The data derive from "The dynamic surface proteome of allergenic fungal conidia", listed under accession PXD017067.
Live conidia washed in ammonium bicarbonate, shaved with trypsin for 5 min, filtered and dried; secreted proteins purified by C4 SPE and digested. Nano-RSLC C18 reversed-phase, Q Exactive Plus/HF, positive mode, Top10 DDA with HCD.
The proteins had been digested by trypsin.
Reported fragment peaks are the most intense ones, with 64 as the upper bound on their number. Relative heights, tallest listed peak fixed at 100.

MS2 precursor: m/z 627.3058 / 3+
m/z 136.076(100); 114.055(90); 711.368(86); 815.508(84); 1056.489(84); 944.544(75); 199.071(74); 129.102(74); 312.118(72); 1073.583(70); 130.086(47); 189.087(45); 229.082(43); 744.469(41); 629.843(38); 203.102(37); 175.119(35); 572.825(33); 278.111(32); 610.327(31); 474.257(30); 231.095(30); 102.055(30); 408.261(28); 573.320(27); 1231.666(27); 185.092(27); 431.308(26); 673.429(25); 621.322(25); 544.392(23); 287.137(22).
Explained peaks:
136.076,imm. Y
114.055,b1
711.368,y12^2
815.508,y7
944.544,y8
312.118,b3-18
1073.583,y9
229.082,b2
744.469,y6
629.843,y11^2
203.102,TE-28 internal
175.119,y1
572.825,y10^2
278.111,YN internal
231.095,TE internal
102.055,imm. E
408.261,y7^2
431.308,y3
673.429,y5
621.322,y11-17^2
544.392,y4
Top candidate: (+42.01)-ADTEYNAEEAAEIKKR - 99%
Precursor error: -0.2 ppm; Intensity explained: 68%; Bonds covered: 13 of 15; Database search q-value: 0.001; Precursor neutral mass: 1878.896 Da; Residues whose order the peaks leave open: T3-E4